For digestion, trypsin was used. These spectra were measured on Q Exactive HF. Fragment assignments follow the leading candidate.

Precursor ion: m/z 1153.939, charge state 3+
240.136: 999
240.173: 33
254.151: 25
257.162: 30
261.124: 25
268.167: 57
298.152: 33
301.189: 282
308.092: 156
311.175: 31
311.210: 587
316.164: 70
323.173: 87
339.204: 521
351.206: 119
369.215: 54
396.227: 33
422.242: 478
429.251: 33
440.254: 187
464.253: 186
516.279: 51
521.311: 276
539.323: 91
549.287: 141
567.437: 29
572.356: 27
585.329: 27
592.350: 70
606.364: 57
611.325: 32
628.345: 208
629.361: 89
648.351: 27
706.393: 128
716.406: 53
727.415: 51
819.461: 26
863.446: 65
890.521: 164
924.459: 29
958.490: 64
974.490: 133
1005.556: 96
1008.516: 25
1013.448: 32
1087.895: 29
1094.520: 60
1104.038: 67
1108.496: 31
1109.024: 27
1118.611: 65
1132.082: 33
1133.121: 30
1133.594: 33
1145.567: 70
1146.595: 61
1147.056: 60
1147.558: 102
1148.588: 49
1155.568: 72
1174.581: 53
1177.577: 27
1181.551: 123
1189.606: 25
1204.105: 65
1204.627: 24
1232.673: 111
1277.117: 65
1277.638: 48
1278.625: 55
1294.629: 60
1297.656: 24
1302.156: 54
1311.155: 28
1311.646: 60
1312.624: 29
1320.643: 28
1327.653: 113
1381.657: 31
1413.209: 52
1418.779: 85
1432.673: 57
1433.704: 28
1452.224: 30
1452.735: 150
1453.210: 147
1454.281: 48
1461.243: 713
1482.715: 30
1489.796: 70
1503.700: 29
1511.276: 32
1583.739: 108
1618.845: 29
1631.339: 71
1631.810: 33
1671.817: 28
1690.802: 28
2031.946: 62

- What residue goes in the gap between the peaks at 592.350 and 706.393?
  The residue matching the gap of 114.043 is asparagine (N), residue mass 114.043.

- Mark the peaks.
  y3 +PGK	301.189
y4 +Y	464.253
y5 +K	592.350
y6 +N	706.393
y8 +AI	890.521
y9 +D	1005.556
y10 +L	1118.611
y11 +N	1232.673
y13 +SV	1418.779
y14 +A	1489.796
y15 +E	1618.845
y22 2+	1147.056
y24 2+ +FL	1277.117
y25 2+ +T	1327.653
y28 2+ +PGI	1461.243
b4	369.215
b5 +A	440.254
b6 +V	539.323
y28-H2O 2+	1452.224
y28-NH3 2+	1452.735
b4-H2O	351.206
b5-H2O	422.242
b6-H2O	521.311
int. PAA	240.136
int. VPG	254.151
int. VPA	268.167
int. VPAA	339.204
y22 2+ isotope	1147.558

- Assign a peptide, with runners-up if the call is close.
  - TVPAAVPGITFLSGGQSEEEASVNLDAINKYPGK - 99%

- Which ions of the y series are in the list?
  y3, y4, y5, y6, y8, y9, y10, y11, y13, y14, y15, y22, y24, y25 and y28.

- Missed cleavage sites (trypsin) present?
  Number missed: 1, directly after K30.

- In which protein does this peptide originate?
  Fructose-bisphosphate aldolase (IscW_ISCW011371, B7Q5H9, Ixodes scapularis), residues 260 to 293.

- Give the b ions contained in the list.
  b4, b5 and b6.